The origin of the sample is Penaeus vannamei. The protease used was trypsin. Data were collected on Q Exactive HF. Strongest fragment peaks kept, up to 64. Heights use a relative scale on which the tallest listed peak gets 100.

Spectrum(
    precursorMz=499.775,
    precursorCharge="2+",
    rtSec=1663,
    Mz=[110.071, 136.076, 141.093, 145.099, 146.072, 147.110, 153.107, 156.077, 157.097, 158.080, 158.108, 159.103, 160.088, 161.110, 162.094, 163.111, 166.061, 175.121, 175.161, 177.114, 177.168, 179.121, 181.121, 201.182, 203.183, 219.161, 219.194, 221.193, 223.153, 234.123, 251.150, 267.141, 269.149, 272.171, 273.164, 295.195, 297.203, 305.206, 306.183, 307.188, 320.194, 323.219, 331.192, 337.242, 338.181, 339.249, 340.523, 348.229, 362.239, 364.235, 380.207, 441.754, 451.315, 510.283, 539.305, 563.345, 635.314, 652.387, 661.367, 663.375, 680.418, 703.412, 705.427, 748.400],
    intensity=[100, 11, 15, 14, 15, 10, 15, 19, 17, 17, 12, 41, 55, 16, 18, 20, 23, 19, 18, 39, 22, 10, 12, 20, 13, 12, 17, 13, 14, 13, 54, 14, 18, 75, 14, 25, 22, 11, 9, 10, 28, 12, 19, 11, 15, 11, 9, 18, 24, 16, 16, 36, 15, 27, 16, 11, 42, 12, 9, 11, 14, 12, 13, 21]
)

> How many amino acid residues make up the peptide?
Its length is 8 residues.

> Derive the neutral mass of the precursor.
Result 997.535 Da; calc: (m/z − 1.00728) × 2.

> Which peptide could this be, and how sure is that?
IHLPAEYR 90%

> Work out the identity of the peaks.
175.121 y1 | 338.181 y2 | 635.314 y5 | 748.400 y6 | 251.150 b2 | 364.235 b3 | 661.367 b6 | 331.192 b6^2 | 223.153 a2 | 110.071 Imm-H | 136.076 Imm-Y

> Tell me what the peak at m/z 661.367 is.
The peak at m/z 661.367 is the ion b6, which here means the first 6 residues (IHLPAE), charge 1+.

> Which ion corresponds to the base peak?
m/z 110.071 = Imm-H; the immonium ion of histidine.

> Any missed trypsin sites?
No missed sites.

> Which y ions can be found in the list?
y1, y2, y5 and y6.